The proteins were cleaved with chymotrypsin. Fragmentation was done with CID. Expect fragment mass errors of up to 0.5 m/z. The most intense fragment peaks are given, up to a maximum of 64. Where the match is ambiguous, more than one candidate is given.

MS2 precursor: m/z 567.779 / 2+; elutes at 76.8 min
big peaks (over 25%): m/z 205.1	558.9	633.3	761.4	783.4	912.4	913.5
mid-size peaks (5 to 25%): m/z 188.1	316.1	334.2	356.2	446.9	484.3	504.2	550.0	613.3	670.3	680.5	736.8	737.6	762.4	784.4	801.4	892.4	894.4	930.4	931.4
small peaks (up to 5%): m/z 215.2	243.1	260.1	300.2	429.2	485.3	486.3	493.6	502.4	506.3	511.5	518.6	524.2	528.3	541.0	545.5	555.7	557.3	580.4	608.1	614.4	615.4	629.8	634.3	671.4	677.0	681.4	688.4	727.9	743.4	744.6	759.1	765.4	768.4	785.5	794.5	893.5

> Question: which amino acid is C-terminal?
It is tryptophan (W).

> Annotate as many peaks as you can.
205.1: y(1) +W | 334.2: y(2) +E | 504.2: y(4) +GL | 633.3: y(5) +E | 761.4: y(6) +K | 892.4: y(7) +M | 446.9: y(7)^2 | 243.1: b(2) +EL | 502.4: b(4) +MK | 688.4: b(6) +EG | 801.4: b(7) +L | 930.4: b(8) +E | 429.2: y(3)-18 | 743.4: y(6)-18 | 356.2: b(3)-18 | 484.3: b(4)-18 | 613.3: b(5)-18 | 670.3: b(6)-18 | 783.4: b(7)-18 | 912.4: b(8)-18 | 215.2: a(2) | 316.1: y(2)-18 or b(5)^2 | 558.9: precursor-18^2 | 634.3: y(5) isotope | 762.4: y(6) isotope | 893.5: y(7) isotope | 931.4: b(8) isotope

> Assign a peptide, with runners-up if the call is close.
ELMKEGLEW (near certain)

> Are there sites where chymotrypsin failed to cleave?
Uncut after L2 and L7; total 2.

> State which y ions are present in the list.
y1, y2, y4, y5, y6 and y7.

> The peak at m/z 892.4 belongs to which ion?
For m/z 892.4, the assignment is y(7): the last 7 residues (MKEGLEW), charge 1+.

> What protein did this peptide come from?
S-methylmethionine--homocysteine S-methyltransferase BHMT2 (BHMT2, Q9H2M3), residues 220 to 228.